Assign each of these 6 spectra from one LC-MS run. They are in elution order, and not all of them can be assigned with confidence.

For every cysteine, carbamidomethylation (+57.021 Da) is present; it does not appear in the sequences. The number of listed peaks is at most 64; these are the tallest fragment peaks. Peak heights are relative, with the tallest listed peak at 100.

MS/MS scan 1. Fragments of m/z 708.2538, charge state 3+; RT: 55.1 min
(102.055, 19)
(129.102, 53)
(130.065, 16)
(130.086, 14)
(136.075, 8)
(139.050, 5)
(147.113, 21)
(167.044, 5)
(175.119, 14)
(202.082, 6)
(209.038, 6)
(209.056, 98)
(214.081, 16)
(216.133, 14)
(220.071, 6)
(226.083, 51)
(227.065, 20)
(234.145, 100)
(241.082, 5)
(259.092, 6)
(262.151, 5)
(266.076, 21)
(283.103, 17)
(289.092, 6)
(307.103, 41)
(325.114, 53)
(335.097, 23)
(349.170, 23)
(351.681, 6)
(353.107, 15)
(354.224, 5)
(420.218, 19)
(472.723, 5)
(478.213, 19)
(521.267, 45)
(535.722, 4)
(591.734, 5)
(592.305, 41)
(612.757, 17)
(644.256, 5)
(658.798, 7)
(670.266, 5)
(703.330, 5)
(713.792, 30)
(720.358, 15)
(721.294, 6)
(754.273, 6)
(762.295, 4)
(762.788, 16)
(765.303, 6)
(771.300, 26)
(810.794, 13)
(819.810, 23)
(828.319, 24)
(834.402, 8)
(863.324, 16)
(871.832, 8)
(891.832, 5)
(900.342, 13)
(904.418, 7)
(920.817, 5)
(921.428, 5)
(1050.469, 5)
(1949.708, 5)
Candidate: (-17.03)-QNGSNDSDRYS(+79.97)DNEEDSK (confidence 95%)
Share of listed intensity explained: 58%
Observed mass: 2121.740 Da
Annotation:
(102.055, 19) = imm. E
(129.102, 53) = y1-H2O
(130.065, 16) = unknown
(130.086, 14) = y1-NH3
(136.075, 8) = imm. Y
(139.050, 5) = unknown
(147.113, 21) = y1
(167.044, 5) = unknown
(175.119, 14) = unknown
(202.082, 6) = int. SN
(209.038, 6) = unknown
(209.056, 98) = b2-NH3
(214.081, 16) = unknown
(216.133, 14) = y2-H2O
(220.071, 6) = unknown
(226.083, 51) = b2
(227.065, 20) = unknown
(234.145, 100) = y2
(241.082, 5) = int. EE-H2O
(259.092, 6) = int. EE
(262.151, 5) = unknown
(266.076, 21) = b3-NH3
(283.103, 17) = b3
(289.092, 6) = unknown
(307.103, 41) = unknown
(325.114, 53) = unknown
(335.097, 23) = unknown
(349.170, 23) = y3
(351.681, 6) = unknown
(353.107, 15) = b4-NH3
(354.224, 5) = unknown
(420.218, 19) = unknown
(472.723, 5) = unknown
(478.213, 19) = y4
(521.267, 45) = unknown
(535.722, 4) = unknown
(591.734, 5) = unknown
(592.305, 41) = unknown
(612.757, 17) = y10-H3PO4^2+
(644.256, 5) = unknown
(658.798, 7) = unknown
(670.266, 5) = y11-H3PO4^2+
(703.330, 5) = unknown
(713.792, 30) = y12-H3PO4^2+
(720.358, 15) = unknown
(721.294, 6) = y6
(754.273, 6) = y12-NH3^2+
(762.295, 4) = unknown
(762.788, 16) = y12^2+
(765.303, 6) = unknown
(771.300, 26) = y13-H3PO4^2+
(810.794, 13) = unknown
(819.810, 23) = unknown
(828.319, 24) = y14-H3PO4^2+
(834.402, 8) = unknown
(863.324, 16) = unknown
(871.832, 8) = y15-H3PO4^2+
(891.832, 5) = unknown
(900.342, 13) = y16-H3PO4^2+
(904.418, 7) = unknown
(920.817, 5) = y15^2+
(921.428, 5) = unknown
(1050.469, 5) = unknown
(1949.708, 5) = unknown

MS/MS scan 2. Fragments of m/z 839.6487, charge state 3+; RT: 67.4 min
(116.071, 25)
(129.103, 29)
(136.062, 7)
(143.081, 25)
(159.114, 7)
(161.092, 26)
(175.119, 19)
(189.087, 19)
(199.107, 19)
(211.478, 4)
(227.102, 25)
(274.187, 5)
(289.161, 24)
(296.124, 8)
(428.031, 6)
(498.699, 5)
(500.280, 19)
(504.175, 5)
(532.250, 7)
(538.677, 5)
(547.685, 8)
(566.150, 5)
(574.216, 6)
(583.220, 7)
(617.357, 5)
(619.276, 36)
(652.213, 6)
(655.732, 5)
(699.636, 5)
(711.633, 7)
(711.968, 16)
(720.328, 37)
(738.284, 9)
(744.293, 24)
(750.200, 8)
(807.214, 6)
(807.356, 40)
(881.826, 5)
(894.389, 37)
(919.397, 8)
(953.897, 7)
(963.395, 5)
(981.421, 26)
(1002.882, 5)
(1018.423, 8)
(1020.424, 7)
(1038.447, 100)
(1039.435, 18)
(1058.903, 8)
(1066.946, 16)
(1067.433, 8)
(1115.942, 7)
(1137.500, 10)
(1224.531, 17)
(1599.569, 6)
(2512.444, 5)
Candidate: STPES(+79.97)GDS(+79.97)DKESVGSSSTSNEGGR (confidence 90%); STPES(+79.97)GDSDKES(+79.97)VGSSSTSNEGGR (confidence 5%)
Localization is not certain.
Share of listed intensity explained: 58%
Observed mass: 2515.924 Da
Annotation (top candidate):
(116.071, 25) = unknown
(129.103, 29) = unknown
(136.062, 7) = unknown
(143.081, 25) = unknown
(159.114, 7) = unknown
(161.092, 26) = a2
(175.119, 19) = y1
(189.087, 19) = b2
(199.107, 19) = int. TP
(211.478, 4) = unknown
(227.102, 25) = int. PE
(274.187, 5) = unknown
(289.161, 24) = y3
(296.124, 8) = unknown
(428.031, 6) = unknown
(498.699, 5) = unknown
(500.280, 19) = unknown
(504.175, 5) = unknown
(532.250, 7) = y5
(538.677, 5) = unknown
(547.685, 8) = unknown
(566.150, 5) = int. PES(+79.97)GD
(574.216, 6) = unknown
(583.220, 7) = unknown
(617.357, 5) = unknown
(619.276, 36) = y6
(652.213, 6) = unknown
(655.732, 5) = unknown
(699.636, 5) = unknown
(711.633, 7) = unknown
(711.968, 16) = unknown
(720.328, 37) = y7
(738.284, 9) = unknown
(744.293, 24) = unknown
(750.200, 8) = unknown
(807.214, 6) = unknown
(807.356, 40) = y8
(881.826, 5) = unknown
(894.389, 37) = y9
(919.397, 8) = y19-H3PO4^2+
(953.897, 7) = unknown
(963.395, 5) = unknown
(981.421, 26) = y10
(1002.882, 5) = y20-H3PO4^2+
(1018.423, 8) = unknown
(1020.424, 7) = y11-H2O
(1038.447, 100) = y11
(1039.435, 18) = unknown
(1058.903, 8) = unknown
(1066.946, 16) = unknown
(1067.433, 8) = unknown
(1115.942, 7) = y22-H3PO4^2+
(1137.500, 10) = y12
(1224.531, 17) = y13
(1599.569, 6) = unknown
(2512.444, 5) = unknown

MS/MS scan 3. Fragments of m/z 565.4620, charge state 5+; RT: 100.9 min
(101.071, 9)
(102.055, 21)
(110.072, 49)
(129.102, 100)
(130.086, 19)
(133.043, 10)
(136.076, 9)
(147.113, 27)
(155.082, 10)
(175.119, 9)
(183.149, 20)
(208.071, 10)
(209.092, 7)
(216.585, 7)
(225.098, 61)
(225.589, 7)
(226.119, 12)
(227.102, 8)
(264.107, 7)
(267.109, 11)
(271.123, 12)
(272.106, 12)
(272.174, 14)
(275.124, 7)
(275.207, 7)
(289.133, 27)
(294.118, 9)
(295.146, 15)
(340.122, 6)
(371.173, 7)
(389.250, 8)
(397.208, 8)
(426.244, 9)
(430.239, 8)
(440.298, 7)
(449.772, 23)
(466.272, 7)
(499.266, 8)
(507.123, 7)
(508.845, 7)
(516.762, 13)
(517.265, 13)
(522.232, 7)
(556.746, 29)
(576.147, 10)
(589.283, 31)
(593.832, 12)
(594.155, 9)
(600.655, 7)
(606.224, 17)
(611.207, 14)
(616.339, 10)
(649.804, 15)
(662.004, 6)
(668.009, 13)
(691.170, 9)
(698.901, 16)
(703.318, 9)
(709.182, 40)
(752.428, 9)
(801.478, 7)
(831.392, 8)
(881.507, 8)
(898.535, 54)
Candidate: SHS(+79.97)DSDLSDHHEPICKPGLELNKK (confidence 95%)
Share of listed intensity explained: 66%
Observed mass: 2822.274 Da
Annotation:
(101.071, 9) = unknown
(102.055, 21) = imm. E
(110.072, 49) = imm. H
(129.102, 100) = y1-H2O
(130.086, 19) = y1-NH3
(133.043, 10) = imm. C(cam)
(136.076, 9) = unknown
(147.113, 27) = y1
(155.082, 10) = int. PG
(175.119, 9) = unknown
(183.149, 20) = unknown
(208.071, 10) = unknown
(209.092, 7) = int. EP-H2O
(216.585, 7) = unknown
(225.098, 61) = b2
(225.589, 7) = unknown
(226.119, 12) = unknown
(227.102, 8) = int. EP
(264.107, 7) = unknown
(267.109, 11) = int. HE
(271.123, 12) = unknown
(272.106, 12) = unknown
(272.174, 14) = unknown
(275.124, 7) = int. HH
(275.207, 7) = y2
(289.133, 27) = int. CK
(294.118, 9) = b3-H3PO4
(295.146, 15) = unknown
(340.122, 6) = int. SDH
(371.173, 7) = int. PIC
(389.250, 8) = y3
(397.208, 8) = int. PGLE
(426.244, 9) = unknown
(430.239, 8) = unknown
(440.298, 7) = unknown
(449.772, 23) = y8^2+
(466.272, 7) = y12^3+
(499.266, 8) = int. PICK
(507.123, 7) = b4
(508.845, 7) = b13^3+
(516.762, 13) = unknown
(517.265, 13) = unknown
(522.232, 7) = unknown
(556.746, 29) = unknown
(576.147, 10) = b5-H2O
(589.283, 31) = unknown
(593.832, 12) = y10^2+
(594.155, 9) = b5
(600.655, 7) = y15^3+
(606.224, 17) = unknown
(611.207, 14) = b6-H3PO4
(616.339, 10) = unknown
(649.804, 15) = unknown
(662.004, 6) = unknown
(668.009, 13) = y17^3+
(691.170, 9) = b6-H2O
(698.901, 16) = y12^2+
(703.318, 9) = unknown
(709.182, 40) = b6
(752.428, 9) = unknown
(801.478, 7) = y7
(831.392, 8) = unknown
(881.507, 8) = y8-NH3
(898.535, 54) = y8

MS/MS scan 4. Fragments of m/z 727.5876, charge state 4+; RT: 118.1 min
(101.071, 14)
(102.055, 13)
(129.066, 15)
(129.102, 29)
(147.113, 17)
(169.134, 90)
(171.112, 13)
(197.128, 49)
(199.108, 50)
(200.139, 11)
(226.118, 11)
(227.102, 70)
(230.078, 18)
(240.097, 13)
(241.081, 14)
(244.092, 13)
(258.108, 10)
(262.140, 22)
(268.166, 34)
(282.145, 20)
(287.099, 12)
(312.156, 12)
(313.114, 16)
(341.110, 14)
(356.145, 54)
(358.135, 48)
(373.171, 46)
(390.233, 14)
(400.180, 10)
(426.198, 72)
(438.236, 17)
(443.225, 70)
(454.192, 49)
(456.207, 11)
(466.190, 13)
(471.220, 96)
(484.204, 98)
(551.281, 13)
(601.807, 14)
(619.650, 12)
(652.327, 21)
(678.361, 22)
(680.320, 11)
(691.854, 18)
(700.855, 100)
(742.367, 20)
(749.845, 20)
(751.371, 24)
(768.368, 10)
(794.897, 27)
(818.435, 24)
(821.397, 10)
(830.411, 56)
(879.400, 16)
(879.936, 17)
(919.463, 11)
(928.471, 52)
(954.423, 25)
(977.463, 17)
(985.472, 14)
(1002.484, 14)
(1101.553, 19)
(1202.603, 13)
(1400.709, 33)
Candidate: AGDNIPEEQPVASTPTTVS(+79.97)DGENKKDK (confidence 99%)
Share of listed intensity explained: 80%
Observed mass: 2906.321 Da
Annotation:
(101.071, 14) = a2
(102.055, 13) = imm. E
(129.066, 15) = b2
(129.102, 29) = y1-H2O
(147.113, 17) = y1
(169.134, 90) = int. PV-CO
(171.112, 13) = int. VA
(197.128, 49) = int. PV
(199.108, 50) = int. TP
(200.139, 11) = unknown
(226.118, 11) = int. QP
(227.102, 70) = int. PE
(230.078, 18) = int. DN
(240.097, 13) = int. EQ-H2O
(241.081, 14) = unknown
(244.092, 13) = b3
(258.108, 10) = int. EQ
(262.140, 22) = y2
(268.166, 34) = int. PVA
(282.145, 20) = unknown
(287.099, 12) = int. GDN
(312.156, 12) = unknown
(313.114, 16) = unknown
(341.110, 14) = b4-NH3
(356.145, 54) = int. PEE
(358.135, 48) = b4
(373.171, 46) = unknown
(390.233, 14) = y3
(400.180, 10) = int. GDNI
(426.198, 72) = unknown
(438.236, 17) = unknown
(443.225, 70) = a5
(454.192, 49) = b5-NH3
(456.207, 11) = unknown
(466.190, 13) = unknown
(471.220, 96) = b5
(484.204, 98) = int. PEEQ
(551.281, 13) = y10-H3PO4^2+
(601.807, 14) = y11-H3PO4^2+
(619.650, 12) = unknown
(652.327, 21) = y12-H3PO4^2+
(678.361, 22) = unknown
(680.320, 11) = int. PEEQPV
(691.854, 18) = unknown
(700.855, 100) = y13-H3PO4^2+
(742.367, 20) = unknown
(749.845, 20) = y13^2+
(751.371, 24) = y14-H3PO4^2+
(768.368, 10) = unknown
(794.897, 27) = y15-H3PO4^2+
(818.435, 24) = y7
(821.397, 10) = unknown
(830.411, 56) = y16-H3PO4^2+
(879.400, 16) = y16^2+
(879.936, 17) = unknown
(919.463, 11) = unknown
(928.471, 52) = y18-H3PO4^2+
(954.423, 25) = b9
(977.463, 17) = y18^2+
(985.472, 14) = unknown
(1002.484, 14) = y9-H3PO4
(1101.553, 19) = y10-H3PO4
(1202.603, 13) = y11-H3PO4
(1400.709, 33) = y13-H3PO4

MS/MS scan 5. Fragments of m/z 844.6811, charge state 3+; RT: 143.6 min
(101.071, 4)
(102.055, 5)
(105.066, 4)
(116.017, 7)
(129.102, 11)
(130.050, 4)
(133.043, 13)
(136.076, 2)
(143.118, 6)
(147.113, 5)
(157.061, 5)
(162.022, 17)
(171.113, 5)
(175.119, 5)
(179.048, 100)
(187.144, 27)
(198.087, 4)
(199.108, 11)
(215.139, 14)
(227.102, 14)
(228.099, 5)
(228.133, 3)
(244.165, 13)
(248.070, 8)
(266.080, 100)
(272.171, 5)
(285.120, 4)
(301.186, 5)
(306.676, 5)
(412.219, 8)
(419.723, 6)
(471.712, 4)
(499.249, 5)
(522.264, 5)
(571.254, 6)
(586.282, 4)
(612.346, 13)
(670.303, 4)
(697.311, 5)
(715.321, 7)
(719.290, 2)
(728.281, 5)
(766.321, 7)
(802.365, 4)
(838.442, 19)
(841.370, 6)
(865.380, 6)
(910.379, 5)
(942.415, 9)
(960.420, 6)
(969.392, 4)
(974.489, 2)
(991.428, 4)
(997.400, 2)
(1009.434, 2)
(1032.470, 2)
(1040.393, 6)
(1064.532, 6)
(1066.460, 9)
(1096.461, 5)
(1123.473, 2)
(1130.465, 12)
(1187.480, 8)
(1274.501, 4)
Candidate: TLS(+79.97)QSSESGTLSSGPPGHTM(+15.99)EVSC (confidence 45%); TLSQS(+79.97)SESGTLSSGPPGHTM(+15.99)EVSC (confidence 25%); TLSQSS(+79.97)ESGTLSSGPPGHTM(+15.99)EVSC (confidence 15%); TLSQSSES(+79.97)GTLSSGPPGHTM(+15.99)EVSC (confidence 5%)
Localization is not certain.
Observed mass: 2531.021 Da
Annotation (top candidate):
(101.071, 4) = imm. Q
(102.055, 5) = imm. E
(105.066, 4) = unknown
(116.017, 7) = unknown
(129.102, 11) = unknown
(130.050, 4) = unknown
(133.043, 13) = imm. C(cam)
(136.076, 2) = unknown
(143.118, 6) = unknown
(147.113, 5) = unknown
(157.061, 5) = unknown
(162.022, 17) = unknown
(171.113, 5) = unknown
(175.119, 5) = unknown
(179.048, 100) = y1
(187.144, 27) = a2
(198.087, 4) = unknown
(199.108, 11) = unknown
(215.139, 14) = b2
(227.102, 14) = unknown
(228.099, 5) = unknown
(228.133, 3) = unknown
(244.165, 13) = unknown
(248.070, 8) = y2-H2O
(266.080, 100) = y2
(272.171, 5) = unknown
(285.120, 4) = unknown
(301.186, 5) = unknown
(306.676, 5) = unknown
(412.219, 8) = b4-H3PO4
(419.723, 6) = unknown
(471.712, 4) = unknown
(499.249, 5) = b5-H3PO4
(522.264, 5) = unknown
(571.254, 6) = unknown
(586.282, 4) = b6-H3PO4
(612.346, 13) = unknown
(670.303, 4) = unknown
(697.311, 5) = unknown
(715.321, 7) = b7-H3PO4
(719.290, 2) = unknown
(728.281, 5) = unknown
(766.321, 7) = unknown
(802.365, 4) = b8-H3PO4
(838.442, 19) = unknown
(841.370, 6) = unknown
(865.380, 6) = unknown
(910.379, 5) = unknown
(942.415, 9) = unknown
(960.420, 6) = b10-H3PO4
(969.392, 4) = unknown
(974.489, 2) = unknown
(991.428, 4) = unknown
(997.400, 2) = unknown
(1009.434, 2) = unknown
(1032.470, 2) = unknown
(1040.393, 6) = b10-H2O
(1064.532, 6) = unknown
(1066.460, 9) = y10-CH4SO
(1096.461, 5) = unknown
(1123.473, 2) = unknown
(1130.465, 12) = y10
(1187.480, 8) = y11
(1274.501, 4) = unknown

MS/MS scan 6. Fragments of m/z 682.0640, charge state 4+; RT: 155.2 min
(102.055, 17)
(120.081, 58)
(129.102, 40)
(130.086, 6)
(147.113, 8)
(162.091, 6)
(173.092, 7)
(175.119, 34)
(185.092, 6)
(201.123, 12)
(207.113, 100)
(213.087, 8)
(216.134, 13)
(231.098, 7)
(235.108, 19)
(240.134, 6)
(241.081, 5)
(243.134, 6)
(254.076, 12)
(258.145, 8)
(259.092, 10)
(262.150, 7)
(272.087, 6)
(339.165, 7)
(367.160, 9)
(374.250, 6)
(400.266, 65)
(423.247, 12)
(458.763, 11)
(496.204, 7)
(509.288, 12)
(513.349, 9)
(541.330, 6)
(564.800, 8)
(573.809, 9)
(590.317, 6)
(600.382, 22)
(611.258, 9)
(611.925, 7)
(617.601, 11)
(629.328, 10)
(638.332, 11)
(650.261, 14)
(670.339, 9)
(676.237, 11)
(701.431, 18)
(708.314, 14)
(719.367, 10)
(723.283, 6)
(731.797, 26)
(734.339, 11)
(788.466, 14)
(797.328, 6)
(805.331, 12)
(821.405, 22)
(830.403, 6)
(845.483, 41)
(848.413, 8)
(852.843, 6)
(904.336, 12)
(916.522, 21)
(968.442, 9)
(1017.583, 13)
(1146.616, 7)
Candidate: SFSKEELM(+15.99)SS(+79.97)DLEETAGSTSIPKR (confidence 55%); SFSKEELM(+15.99)S(+79.97)SDLEETAGSTSIPKR (confidence 45%)
Localization is not certain.
Observed mass: 2724.227 Da
Annotation (top candidate):
(102.055, 17) = imm. E
(120.081, 58) = imm. F
(129.102, 40) = unknown
(130.086, 6) = unknown
(147.113, 8) = unknown
(162.091, 6) = unknown
(173.092, 7) = int. TA
(175.119, 34) = y1
(185.092, 6) = unknown
(201.123, 12) = int. SI
(207.113, 100) = a2
(213.087, 8) = int. ET-H2O
(216.134, 13) = int. SK
(231.098, 7) = int. ET
(235.108, 19) = b2
(240.134, 6) = int. KE-H2O
(241.081, 5) = int. EE-H2O
(243.134, 6) = int. EL
(254.076, 12) = unknown
(258.145, 8) = int. KE
(259.092, 10) = int. EE
(262.150, 7) = unknown
(272.087, 6) = unknown
(339.165, 7) = unknown
(367.160, 9) = unknown
(374.250, 6) = unknown
(400.266, 65) = y3
(423.247, 12) = y8^2+
(458.763, 11) = y9^2+
(496.204, 7) = unknown
(509.288, 12) = y10^2+
(513.349, 9) = y4
(541.330, 6) = unknown
(564.800, 8) = y11-H2O^2+
(573.809, 9) = y11^2+
(590.317, 6) = unknown
(600.382, 22) = y5
(611.258, 9) = unknown
(611.925, 7) = unknown
(617.601, 11) = unknown
(629.328, 10) = y12-H2O^2+
(638.332, 11) = y12^2+
(650.261, 14) = unknown
(670.339, 9) = unknown
(676.237, 11) = unknown
(701.431, 18) = y6
(708.314, 14) = b6
(719.367, 10) = unknown
(723.283, 6) = unknown
(731.797, 26) = unknown
(734.339, 11) = unknown
(788.466, 14) = y7
(797.328, 6) = unknown
(805.331, 12) = unknown
(821.405, 22) = b7
(830.403, 6) = unknown
(845.483, 41) = y8
(848.413, 8) = unknown
(852.843, 6) = unknown
(904.336, 12) = unknown
(916.522, 21) = y9
(968.442, 9) = b8
(1017.583, 13) = unknown
(1146.616, 7) = y11

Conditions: The origin of the sample is Homo sapiens. The sample: health: multiple myeloma; strain: AMO-1; extract: phosphopeptide enrichment (Fe3+-IMAC). The proteins underwent trypsin digestion. MS2 spectra: HCD, acquired on Q Exactive Plus.